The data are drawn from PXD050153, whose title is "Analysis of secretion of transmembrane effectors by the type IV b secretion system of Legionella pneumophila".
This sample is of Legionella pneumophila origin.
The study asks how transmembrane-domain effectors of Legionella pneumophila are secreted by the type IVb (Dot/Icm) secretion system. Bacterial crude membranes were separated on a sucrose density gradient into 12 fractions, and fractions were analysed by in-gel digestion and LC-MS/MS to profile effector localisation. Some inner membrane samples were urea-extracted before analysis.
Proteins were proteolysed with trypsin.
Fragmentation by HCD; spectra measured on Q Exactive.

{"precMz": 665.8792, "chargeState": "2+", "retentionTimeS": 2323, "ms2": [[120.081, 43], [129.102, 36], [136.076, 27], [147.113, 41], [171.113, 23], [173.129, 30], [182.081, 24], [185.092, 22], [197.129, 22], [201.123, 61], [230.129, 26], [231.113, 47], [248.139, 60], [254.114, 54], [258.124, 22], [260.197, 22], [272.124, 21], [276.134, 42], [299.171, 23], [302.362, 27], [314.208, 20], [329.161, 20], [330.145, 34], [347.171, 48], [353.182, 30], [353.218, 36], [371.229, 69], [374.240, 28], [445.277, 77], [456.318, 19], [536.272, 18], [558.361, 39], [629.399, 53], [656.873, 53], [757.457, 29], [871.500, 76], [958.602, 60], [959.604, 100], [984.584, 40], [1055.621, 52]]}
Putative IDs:
#1 QFALNQAIANLK (0.99)
PTMs: none | Theoretical neutral mass: 1329.7405 Da | Mass error: +2.5 ppm | Share of listed intensity explained: 53% | Backbone bonds with an ion: 10 of 11 | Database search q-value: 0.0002 | Peptide ends: one end was not made by the enzyme | Residues the ladder does not order: Q1-F2
Fragment ions:
147.11	y1 +K
260.20	y2 +L
374.24	y3 +N
445.28	y4 +A
558.36	y5 +I
629.40	y6 +A
757.46	y7 +Q
871.50	y8 +N
984.58	y9 +L
1055.62	y10 +A
276.13	b2 +QF
347.17	b3 +A
129.10	y1-H2O
258.12	b2-H2O
329.16	b3-H2O
330.15	b3-NH3
248.14	a2
656.87	precursor-H2O^2
299.17	int(ALN)
120.08	immonium F